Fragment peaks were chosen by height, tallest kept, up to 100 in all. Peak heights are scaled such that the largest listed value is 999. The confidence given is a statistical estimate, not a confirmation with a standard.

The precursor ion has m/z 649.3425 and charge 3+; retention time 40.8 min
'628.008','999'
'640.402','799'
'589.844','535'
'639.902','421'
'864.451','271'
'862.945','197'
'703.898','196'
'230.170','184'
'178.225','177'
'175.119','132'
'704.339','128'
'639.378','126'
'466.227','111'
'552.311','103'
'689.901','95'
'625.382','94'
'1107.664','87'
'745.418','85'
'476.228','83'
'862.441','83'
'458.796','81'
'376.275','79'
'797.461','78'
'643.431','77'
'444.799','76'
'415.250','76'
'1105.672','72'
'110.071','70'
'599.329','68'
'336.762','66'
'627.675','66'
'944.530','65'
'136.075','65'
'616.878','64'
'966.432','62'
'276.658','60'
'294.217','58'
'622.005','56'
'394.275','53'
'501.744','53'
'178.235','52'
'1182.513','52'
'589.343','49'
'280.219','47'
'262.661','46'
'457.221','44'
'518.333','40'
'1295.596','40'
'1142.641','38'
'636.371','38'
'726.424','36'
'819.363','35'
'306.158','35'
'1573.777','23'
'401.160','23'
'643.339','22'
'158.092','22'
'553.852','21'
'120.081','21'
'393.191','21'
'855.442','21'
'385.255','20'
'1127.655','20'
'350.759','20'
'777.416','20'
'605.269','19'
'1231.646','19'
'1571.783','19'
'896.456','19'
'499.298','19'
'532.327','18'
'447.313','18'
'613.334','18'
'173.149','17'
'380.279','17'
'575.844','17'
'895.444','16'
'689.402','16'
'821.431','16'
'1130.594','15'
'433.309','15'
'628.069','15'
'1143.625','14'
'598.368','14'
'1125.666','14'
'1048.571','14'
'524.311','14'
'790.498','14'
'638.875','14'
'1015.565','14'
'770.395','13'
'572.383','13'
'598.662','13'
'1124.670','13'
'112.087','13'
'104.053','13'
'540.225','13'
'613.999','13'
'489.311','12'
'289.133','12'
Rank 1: [+229.1629]-GQHYTDAFAQVNPLR
Match confidence: 90%
Could also be: -
Mods: a TMT 6/10/11-plex tag on the N-terminus
Chemical formula: C84[13C]4H133N24[15N]O25
Precursor mass error: +2.4 ppm
Backbone bonds with an ion: 12 of 14
Stretches of unproven order: G1-Q2, P13-L14
Assigned peaks:
tag ion: 230.17
y1: 175.12
b6²⁺: 466.23
b3: 552.31
y7: 797.46
b2: 415.25
imm. H: 110.07
y8: 944.53
imm. Y: 136.08
b3²⁺: 276.66
b7²⁺: 501.74
b6-H2O²⁺: 457.22
y6: 726.42
p-H2O³⁺: 643.34
y1-NH3: 158.09
imm. F: 120.08
y3: 385.26
y11: 1231.65
y4: 499.30
y10: 1130.59
y5: 598.37
a3: 524.31
y9: 1015.57
imm. R-NH3: 112.09

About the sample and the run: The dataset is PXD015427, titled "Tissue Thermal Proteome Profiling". Biological source: Rattus norvegicus. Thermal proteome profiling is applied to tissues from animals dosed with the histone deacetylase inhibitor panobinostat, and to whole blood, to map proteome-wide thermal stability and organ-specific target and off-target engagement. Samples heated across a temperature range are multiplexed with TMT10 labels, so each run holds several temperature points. Cleaved with trypsin. The spectra come from Q Exactive, and fragmentation was by HCD.